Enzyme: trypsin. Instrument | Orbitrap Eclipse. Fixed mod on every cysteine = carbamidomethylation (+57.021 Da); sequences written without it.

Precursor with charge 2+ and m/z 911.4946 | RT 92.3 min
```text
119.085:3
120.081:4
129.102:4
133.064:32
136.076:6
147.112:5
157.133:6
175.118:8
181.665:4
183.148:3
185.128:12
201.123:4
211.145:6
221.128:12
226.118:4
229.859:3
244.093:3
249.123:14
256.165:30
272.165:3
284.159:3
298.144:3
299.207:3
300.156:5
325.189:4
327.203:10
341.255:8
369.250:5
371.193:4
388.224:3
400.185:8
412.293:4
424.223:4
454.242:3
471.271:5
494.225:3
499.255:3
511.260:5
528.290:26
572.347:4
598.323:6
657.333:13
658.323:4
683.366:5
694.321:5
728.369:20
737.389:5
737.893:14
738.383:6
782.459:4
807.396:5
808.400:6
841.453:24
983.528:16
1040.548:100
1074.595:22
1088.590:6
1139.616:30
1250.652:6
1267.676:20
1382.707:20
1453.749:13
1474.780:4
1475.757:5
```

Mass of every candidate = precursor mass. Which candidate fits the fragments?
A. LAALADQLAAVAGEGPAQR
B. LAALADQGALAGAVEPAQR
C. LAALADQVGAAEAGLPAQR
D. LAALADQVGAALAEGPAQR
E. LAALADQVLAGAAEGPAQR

D fits best.

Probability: 99%
Annotated peaks:
- 175.118: y1
- 471.271: y4
- 528.290: y5
- 657.333: y6
- 728.369: y7
- 841.453: y8
- 983.528: y10
- 1040.548: y11
- 1139.616: y12
- 1267.676: y13
- 1382.707: y14
- 1453.749: y15
- 185.128: b2
- 256.165: b3
- 369.250: b4
- 683.366: b7
- 454.242: y4-NH3
- 511.260: y5-NH3
- 1250.652: y13-NH3
- 157.133: a2
- 341.255: a4
- 226.118: internal-GPA
- 244.093: internal-DQ
- 300.156: internal-LAD
- 327.203: internal-AALA
- 371.193: internal-ALAD
- 400.185: internal-DQVG